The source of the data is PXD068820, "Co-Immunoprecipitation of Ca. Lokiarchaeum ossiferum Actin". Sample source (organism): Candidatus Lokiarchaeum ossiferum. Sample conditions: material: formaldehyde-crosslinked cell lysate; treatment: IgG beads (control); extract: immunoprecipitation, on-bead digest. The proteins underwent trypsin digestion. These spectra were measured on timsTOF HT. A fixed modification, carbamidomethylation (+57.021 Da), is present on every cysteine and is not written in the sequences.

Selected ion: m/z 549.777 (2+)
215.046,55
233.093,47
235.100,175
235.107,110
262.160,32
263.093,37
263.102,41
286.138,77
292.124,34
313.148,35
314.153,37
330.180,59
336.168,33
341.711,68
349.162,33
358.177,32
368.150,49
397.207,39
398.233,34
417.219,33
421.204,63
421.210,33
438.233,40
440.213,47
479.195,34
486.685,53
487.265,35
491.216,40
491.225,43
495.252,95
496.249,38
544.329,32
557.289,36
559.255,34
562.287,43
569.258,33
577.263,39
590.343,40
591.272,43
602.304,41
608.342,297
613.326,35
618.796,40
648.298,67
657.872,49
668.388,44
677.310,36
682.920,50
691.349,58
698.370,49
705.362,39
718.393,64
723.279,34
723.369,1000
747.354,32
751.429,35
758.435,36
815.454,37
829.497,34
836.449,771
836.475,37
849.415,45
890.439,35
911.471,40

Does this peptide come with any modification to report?
Modifications to report: none.

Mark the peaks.
y3 +YQK 438.233
y4 +G 495.252
y5 +L 608.342
y6 +D 723.369
y7 +I 836.449
b2 +DF 263.102
b4 +ID 491.216
y3-17 421.210
y6-18 705.362
b3-18 358.177
a2 235.107
internal-DLG 286.138

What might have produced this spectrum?
DFIDLGYQK (prob. 0.99)

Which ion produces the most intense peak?
m/z 723.369 is assigned as y6, that is, the last 6 residues (DLGYQK), charge 1+.

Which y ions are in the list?
y3, y4, y5, y6 and y7.